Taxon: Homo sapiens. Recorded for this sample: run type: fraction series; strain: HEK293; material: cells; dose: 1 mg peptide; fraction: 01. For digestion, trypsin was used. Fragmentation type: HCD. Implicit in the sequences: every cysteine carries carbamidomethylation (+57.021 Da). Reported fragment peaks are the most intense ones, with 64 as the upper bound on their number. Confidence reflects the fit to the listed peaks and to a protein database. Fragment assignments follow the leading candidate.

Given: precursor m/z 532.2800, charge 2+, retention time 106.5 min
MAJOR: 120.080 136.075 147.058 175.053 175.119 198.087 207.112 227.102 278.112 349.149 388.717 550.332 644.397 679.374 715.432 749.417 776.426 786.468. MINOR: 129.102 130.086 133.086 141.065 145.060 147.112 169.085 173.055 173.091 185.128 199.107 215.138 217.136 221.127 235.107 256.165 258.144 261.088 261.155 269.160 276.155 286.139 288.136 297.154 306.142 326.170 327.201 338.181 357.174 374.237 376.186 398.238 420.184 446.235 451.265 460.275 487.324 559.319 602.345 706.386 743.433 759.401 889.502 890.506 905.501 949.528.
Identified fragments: 136.075 imm. Y, 147.058 a1, 175.053 b1, 175.119 y1, 199.107 internal PE-CO, 227.102 internal PE, 288.136 b2, 326.170 internal PEV, 338.181 y2, 388.717 y6++, 451.265 y3, 550.332 y4, 679.374 y5, 759.401 y6-NH3, 776.426 y6, 889.502 y7
Putative IDs:
- [Carbamyl]-MLPEVLYR [confident, 99%]
Elemental formula: C48H78N12O13S | Precursor error: -7.3 ppm | Cleavages seen: 7 of 7 | From protein: Leucine-rich repeat-containing protein 40 (LRRC40, Q9H9A6) | Species: Homo sapiens